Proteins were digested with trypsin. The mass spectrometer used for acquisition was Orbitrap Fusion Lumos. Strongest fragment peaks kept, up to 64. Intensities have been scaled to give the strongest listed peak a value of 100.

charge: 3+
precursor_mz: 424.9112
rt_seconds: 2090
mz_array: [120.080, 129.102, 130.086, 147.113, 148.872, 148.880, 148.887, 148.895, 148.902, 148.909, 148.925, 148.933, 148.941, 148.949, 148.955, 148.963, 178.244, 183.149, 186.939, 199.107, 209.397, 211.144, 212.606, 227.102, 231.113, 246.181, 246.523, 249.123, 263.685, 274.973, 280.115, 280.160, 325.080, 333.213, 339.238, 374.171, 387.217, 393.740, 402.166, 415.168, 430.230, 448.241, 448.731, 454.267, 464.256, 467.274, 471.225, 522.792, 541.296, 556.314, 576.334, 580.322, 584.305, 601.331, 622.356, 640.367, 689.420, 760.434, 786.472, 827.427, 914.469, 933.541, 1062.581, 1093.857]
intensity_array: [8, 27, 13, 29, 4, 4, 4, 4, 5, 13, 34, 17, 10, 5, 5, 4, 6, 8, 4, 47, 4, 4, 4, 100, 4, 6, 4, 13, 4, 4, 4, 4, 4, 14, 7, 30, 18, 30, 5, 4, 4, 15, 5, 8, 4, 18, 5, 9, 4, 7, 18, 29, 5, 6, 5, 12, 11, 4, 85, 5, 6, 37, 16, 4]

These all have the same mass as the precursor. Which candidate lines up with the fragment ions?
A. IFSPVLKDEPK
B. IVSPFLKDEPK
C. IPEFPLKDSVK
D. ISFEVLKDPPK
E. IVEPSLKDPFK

C, that is, IPEFPLKDSVK. How many b and y ions match? 2 for A, 2 for B, 14 for C, 2 for D and 2 for E.

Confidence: very high
Marked peaks: 120.08 imm F, 129.10 y1-H2O, 130.09 y1-NH3, 147.11 y1, 183.15 a2, 199.11 PE-CO internal, 211.14 b2, 227.10 PE internal, 246.18 y2, 280.16 y5-NH3^2+, 333.21 y3, 339.24 PLK internal, 374.17 PEF internal, 387.22 y10^3+, 393.74 y7^2+, 430.23 y4-H2O, 448.24 y4, 454.27 PLKD internal, 467.27 y8^2+, 471.23 PEFP internal, 522.79 y9-H2O^2+, 541.30 PLKDS internal, 556.31 a5, 576.33 y5, 580.32 y10^2+, 584.31 b5, 640.37 PLKDSV internal, 689.42 y6, 786.47 y7, 933.54 y8, 1062.58 y9